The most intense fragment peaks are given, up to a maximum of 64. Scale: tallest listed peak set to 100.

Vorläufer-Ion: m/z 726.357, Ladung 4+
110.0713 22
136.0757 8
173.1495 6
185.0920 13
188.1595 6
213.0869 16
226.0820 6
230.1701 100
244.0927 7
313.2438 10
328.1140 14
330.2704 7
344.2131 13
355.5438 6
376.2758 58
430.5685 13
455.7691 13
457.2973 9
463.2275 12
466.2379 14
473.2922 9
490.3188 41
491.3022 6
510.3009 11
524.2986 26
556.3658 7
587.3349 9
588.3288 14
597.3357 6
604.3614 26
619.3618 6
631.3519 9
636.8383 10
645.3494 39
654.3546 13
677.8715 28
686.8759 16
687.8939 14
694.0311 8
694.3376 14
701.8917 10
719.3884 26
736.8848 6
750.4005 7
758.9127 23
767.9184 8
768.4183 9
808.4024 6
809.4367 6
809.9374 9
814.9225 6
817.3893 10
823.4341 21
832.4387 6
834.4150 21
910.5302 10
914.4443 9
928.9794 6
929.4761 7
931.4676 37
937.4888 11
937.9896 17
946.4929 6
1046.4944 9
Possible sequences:
1) [TMT6plex]-NLVRES[Phospho]HQNINEIDPDDNNK[TMT6plex] (99%)
Modifications: a TMT 6/10/11-plex tag on the N-terminus, phosphorylation on S6 and a TMT 6/10/11-plex tag on K20
Calculated mass: 2901.4024 Da
Bonds covered: 11 of 19
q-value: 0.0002
Protein: Putative E3 ubiquitin-protein ligase protein PFF1365c (PFF1365c, C6KTB7)
Residues: 2285-2304
Species: Plasmodium falciparum
Observed mass: 2901.399 Da
Assignments:
376.2758  y1
490.3188  y2
604.3614  y3
719.3884  y4
834.4150  y5
931.4676  y6
466.2379  y6++
1046.4944  y7
344.2131  b1
457.2973  b2
556.3658  b3
694.3376  b9++
463.2275  b9+++
473.2922  y2-NH3
587.3349  y3-NH3
817.3893  y5-NH3
914.4443  y6-NH3
910.5302  b6-H3PO4
455.7691  b6-H3PO4++
524.2986  b7-H3PO4++
588.3288  b8-H3PO4++
645.3494  b9-H3PO4++
701.8917  b10-H3PO4++
758.9127  b11-H3PO4++
823.4341  b12-H3PO4++
937.4888  b14-H3PO4++
185.0920  DP-CO internal
213.0869  DP internal
226.0820  NE-H2O internal
244.0927  NE internal
328.1140  DPD internal
110.0713  imm. H
230.1701  tag ion
937.9896  b14-H3PO4++ M+1

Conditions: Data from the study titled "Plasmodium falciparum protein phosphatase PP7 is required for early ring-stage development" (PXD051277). The sample was obtained from Plasmodium falciparum 3D7. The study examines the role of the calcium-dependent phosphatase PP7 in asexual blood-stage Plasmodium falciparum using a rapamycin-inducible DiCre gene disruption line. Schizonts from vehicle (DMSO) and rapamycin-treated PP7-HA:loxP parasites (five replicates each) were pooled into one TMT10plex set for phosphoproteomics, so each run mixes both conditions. The sample: strain: 3D7 DiCre PP7-HA:loxP; material: schizonts (saponin-lysed parasite pellet); medium: RPMI 1640 with Albumax II in human erythrocytes; extract: SMOAC phosphopeptide enrichment, basic reversed-phase fractionation; tmt channels: vehicle (DMSO) vs rapamycin-induced PP7 disruption, 5 each; fraction: fraction 4. Protease used: trypsin. Data were collected with HCD fragmentation on Orbitrap Eclipse.